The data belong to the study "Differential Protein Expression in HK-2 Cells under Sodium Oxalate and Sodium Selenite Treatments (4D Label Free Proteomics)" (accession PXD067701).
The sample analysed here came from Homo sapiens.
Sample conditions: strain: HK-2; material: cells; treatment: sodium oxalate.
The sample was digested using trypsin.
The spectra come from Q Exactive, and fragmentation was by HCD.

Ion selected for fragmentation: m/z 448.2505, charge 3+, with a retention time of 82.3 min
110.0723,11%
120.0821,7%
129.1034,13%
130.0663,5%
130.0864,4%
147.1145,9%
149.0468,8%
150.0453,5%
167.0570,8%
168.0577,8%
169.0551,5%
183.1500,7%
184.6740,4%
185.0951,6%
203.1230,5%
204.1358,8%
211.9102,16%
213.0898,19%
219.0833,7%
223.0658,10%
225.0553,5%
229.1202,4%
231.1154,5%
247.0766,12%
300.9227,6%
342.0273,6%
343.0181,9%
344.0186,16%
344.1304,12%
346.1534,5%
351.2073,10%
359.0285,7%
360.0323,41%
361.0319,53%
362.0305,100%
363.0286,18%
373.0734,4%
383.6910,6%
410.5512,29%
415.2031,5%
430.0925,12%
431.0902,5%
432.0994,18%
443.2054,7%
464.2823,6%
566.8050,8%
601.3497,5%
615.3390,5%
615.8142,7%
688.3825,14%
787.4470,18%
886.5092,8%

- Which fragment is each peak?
  147.1145 = y1, 204.1358 = y2, 351.2073 = y3, 464.2823 = y4, 601.3497 = y5, 688.3825 = y6, 787.4470 = y7, 886.5092 = y8, 566.8050 = y10++, 410.5512 = y11+++, 129.1034 = y1-H2O, 130.0864 = y1-NH3, 183.1500 = a2, 110.0723 = H immonium, 120.0821 = F immonium

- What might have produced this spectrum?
  LPDMVVSHLFGK (secure)